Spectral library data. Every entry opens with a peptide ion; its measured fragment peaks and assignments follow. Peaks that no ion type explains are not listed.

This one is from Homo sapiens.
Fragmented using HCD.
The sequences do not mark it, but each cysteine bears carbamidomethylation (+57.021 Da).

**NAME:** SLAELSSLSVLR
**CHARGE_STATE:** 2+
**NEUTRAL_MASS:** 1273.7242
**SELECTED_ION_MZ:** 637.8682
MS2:
x=173.128 y=67.3 (a2)
x=175.119 y=20.6 (y1)
x=201.123 y=52.4 (b2)
x=272.159 y=25.1 (b3)
x=288.201 y=7.3 (y2)
x=314.172 y=11.4 (internal LAE)
x=383.190 y=7.2 (b4-H2O)
x=401.202 y=18.1 (b4)
x=474.304 y=19.6 (y4)
x=587.389 y=11.7 (y5)
x=674.418 y=31.5 (y6)
x=761.450 y=100.0 (y7)
x=874.534 y=54.4 (y8)
x=1003.577 y=36.1 (y9)
x=1074.614 y=54.2 (y10)
Confidence: 99%

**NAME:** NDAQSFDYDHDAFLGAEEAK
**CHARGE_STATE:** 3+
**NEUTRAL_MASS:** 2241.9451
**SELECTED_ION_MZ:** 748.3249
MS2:
x=110.072 y=7.3 (imm(H))
x=120.081 y=11.1 (imm(F))
x=129.103 y=12.1 (y1-H2O)
x=130.087 y=7.5 (y1-NH3)
x=147.114 y=11.2 (y1)
x=200.104 y=9.9 (internal AQ)
x=200.140 y=5.3 (y2-H2O)
x=202.083 y=27.5 (a2)
x=212.067 y=8.9 (b2-H2O)
x=213.052 y=12.6 (b2-NH3)
x=218.151 y=26.3 (y2)
x=230.078 y=100.0 (b2)
x=253.094 y=5.6 (internal DH)
x=259.094 y=5.8 (internal EE)
x=283.105 y=11.9 (b3-H2O)
x=284.088 y=19.5 (b3-NH3)
x=301.115 y=59.3 (b3)
x=329.183 y=12.0 (y3-H2O)
x=347.194 y=10.5 (y3)
x=350.137 y=6.9 (internal SFD)
x=412.148 y=4.4 (b4-NH3)
x=429.175 y=4.5 (b4)
x=476.236 y=8.1 (y4)
x=547.276 y=7.2 (y5)
x=594.291 y=14.2 (y11++)
x=604.296 y=43.5 (y6)
x=651.801 y=5.8 (y12++)
x=717.385 y=19.8 (y7)
x=733.336 y=16.0 (y13++)
x=790.850 y=27.2 (y14++)
x=864.392 y=20.3 (y15++)
x=898.892 y=8.6 (y16-H2O++)
x=907.900 y=60.2 (y16++)
x=935.485 y=17.0 (y9)
x=962.920 y=11.3 (y17-H2O++)
x=963.418 y=43.9 (y17-NH3++)
x=971.931 y=7.9 (y17++)
x=972.429 y=13.7 (y17++ 13C)
x=998.937 y=6.4 (y18-NH3++)
x=1007.452 y=27.9 (y18++)
x=1050.514 y=17.4 (y10)
x=1187.577 y=10.5 (y11)
x=1302.602 y=5.8 (y12)
Confidence: 99%

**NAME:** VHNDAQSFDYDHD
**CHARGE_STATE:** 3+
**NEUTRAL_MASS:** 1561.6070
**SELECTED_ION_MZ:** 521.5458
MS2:
x=110.072 y=43.9 (imm(H))
x=120.082 y=80.3 (imm(F))
x=136.077 y=22.6 (imm(Y))
x=207.114 y=27.8 (internal SF-CO)
x=230.079 y=6.2 (internal ND)
x=235.109 y=8.9 (internal SF)
x=237.136 y=45.7 (b2)
x=252.110 y=4.6 (internal HN)
x=253.094 y=24.6 (y2-H2O)
x=263.103 y=5.5 (internal FD)
x=271.105 y=75.9 (y2)
x=301.114 y=5.4 (internal NDA)
x=345.155 y=34.8 (internal QSF-H2O)
x=350.136 y=4.8 (internal SFD)
x=351.179 y=14.6 (b3)
x=363.168 y=5.9 (internal QSF)
x=367.138 y=17.3 (internal HND)
x=367.666 y=11.5 (b7-H2O++)
x=368.119 y=8.4 (y3-H2O)
x=386.131 y=34.8 (y3)
x=438.175 y=10.4 (internal HNDA)
x=466.211 y=47.8 (b4)
x=509.248 y=12.9 (a5)
x=531.187 y=27.8 (y4-H2O)
x=537.244 y=62.8 (b5)
x=549.197 y=44.0 (y4)
x=646.218 y=12.7 (y5-H2O)
x=648.275 y=5.6 (b6-NH3)
x=664.223 y=100.0 (y5)
x=734.321 y=26.2 (b7-H2O)
x=752.337 y=17.0 (b7)
x=811.296 y=32.7 (y6)
x=898.323 y=43.7 (y7)
Confidence: 99%

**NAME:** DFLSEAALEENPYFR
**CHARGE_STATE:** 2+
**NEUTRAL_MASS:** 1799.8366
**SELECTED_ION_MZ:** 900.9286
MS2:
x=120.081 y=13.4 (imm(F))
x=136.076 y=6.2 (imm(Y))
x=175.119 y=20.3 (y1)
x=183.111 y=6.3 (internal LS-H2O)
x=201.124 y=11.8 (internal LS)
x=217.082 y=14.3 (internal SE)
x=233.126 y=5.7 (internal PY-CO)
x=235.108 y=100.0 (a2)
x=261.123 y=9.5 (internal PY)
x=263.103 y=86.4 (b2)
x=288.119 y=14.7 (internal SEA)
x=305.161 y=9.7 (y2-NH3)
x=312.157 y=7.2 (internal LSE-H2O)
x=330.167 y=7.2 (internal LSE)
x=376.186 y=17.4 (b3)
x=445.207 y=8.6 (b4-H2O)
x=565.276 y=22.3 (y4-NH3)
x=582.305 y=40.4 (y4)
x=679.316 y=9.2 (y5-NH3)
x=696.347 y=48.5 (y5)
x=825.388 y=47.5 (y6)
x=936.421 y=7.3 (y7-H2O)
x=954.431 y=63.9 (y7)
x=1067.516 y=52.5 (y8)
x=1138.551 y=72.8 (y9)
x=1209.590 y=53.4 (y10)
x=1338.630 y=13.8 (y11)
x=1425.666 y=33.1 (y12)
Confidence: 99%

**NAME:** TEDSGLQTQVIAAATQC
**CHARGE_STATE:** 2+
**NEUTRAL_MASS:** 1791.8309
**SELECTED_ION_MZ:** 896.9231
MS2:
x=143.082 y=10.7 (internal AA)
x=179.048 y=76.5 (y1)
x=200.139 y=30.5 (internal QV-CO)
x=203.103 y=11.3 (a2)
x=212.103 y=20.6 (internal QT-H2O)
x=228.134 y=15.2 (internal QV)
x=230.113 y=100.0 (internal QT)
x=231.097 y=18.8 (b2)
x=258.144 y=9.9 (internal SGL)
x=283.140 y=23.2 (internal ATQ-H2O)
x=289.096 y=94.7 (y2-H2O)
x=290.079 y=97.7 (y2-NH3)
x=301.151 y=12.6 (internal ATQ)
x=307.107 y=74.1 (y2)
x=315.165 y=10.2 (internal AAAT)
x=329.181 y=10.1 (internal TQV)
x=346.125 y=12.0 (b3)
x=372.188 y=13.0 (internal AATQ)
x=391.125 y=24.4 (y3-NH3)
x=408.153 y=76.6 (y3)
x=461.182 y=16.3 (y4-H2O)
x=472.168 y=10.2 (b5-H2O)
x=479.191 y=35.9 (y4)
x=532.220 y=14.8 (y5-H2O)
x=550.228 y=26.9 (y5)
x=575.265 y=12.9 (a6)
x=585.250 y=23.3 (b6-H2O)
x=603.259 y=39.6 (b6)
x=621.267 y=36.4 (y6)
x=713.311 y=20.5 (b7-H2O)
x=731.323 y=24.5 (b7)
x=734.348 y=26.2 (y7)
x=814.362 y=9.9 (b8-H2O)
x=832.365 y=17.9 (b8)
x=942.408 y=20.2 (b9-H2O)
x=960.425 y=26.9 (b9)
x=1041.487 y=25.3 (b10-H2O)
x=1059.491 y=50.0 (b10)
x=1154.570 y=17.6 (b11-H2O)
x=1172.577 y=14.5 (b11)
Confidence: 99%